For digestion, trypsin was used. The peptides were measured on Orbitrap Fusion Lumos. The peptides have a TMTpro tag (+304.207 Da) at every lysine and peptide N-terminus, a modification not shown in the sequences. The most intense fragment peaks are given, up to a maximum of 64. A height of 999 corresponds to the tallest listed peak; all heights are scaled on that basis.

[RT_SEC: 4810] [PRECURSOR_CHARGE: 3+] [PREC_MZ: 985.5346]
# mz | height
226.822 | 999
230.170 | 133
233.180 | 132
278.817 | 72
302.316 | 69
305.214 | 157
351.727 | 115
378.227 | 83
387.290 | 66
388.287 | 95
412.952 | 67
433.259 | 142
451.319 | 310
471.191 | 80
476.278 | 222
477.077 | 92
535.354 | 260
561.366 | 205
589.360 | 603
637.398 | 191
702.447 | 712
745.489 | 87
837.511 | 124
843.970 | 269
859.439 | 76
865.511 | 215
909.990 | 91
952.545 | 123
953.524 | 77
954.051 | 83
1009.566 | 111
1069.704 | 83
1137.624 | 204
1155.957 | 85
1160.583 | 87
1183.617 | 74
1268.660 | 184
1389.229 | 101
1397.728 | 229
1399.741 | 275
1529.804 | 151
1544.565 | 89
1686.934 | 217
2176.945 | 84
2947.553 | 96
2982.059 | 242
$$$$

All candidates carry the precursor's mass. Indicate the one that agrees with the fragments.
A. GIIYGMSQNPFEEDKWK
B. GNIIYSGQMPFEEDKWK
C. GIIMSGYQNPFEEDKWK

Answer B: GNIIYSGQMPFEEDKWK. Ion matches (b and y): 7 for A, 15 for B and 7 for C.

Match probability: 99%
Fragment assignments: 451.319 y1; 637.398 y2; 1069.704 y3; 535.354 y3 2+; 1686.934 y8; 843.970 y8 2+; 1183.617 y14 2+; 476.278 b2; 589.360 b3; 702.447 b4; 865.511 b5; 952.545 b6; 1009.566 b7; 1137.624 b8; 1268.660 b9; 561.366 a3; 837.511 a5; 305.214 tag ion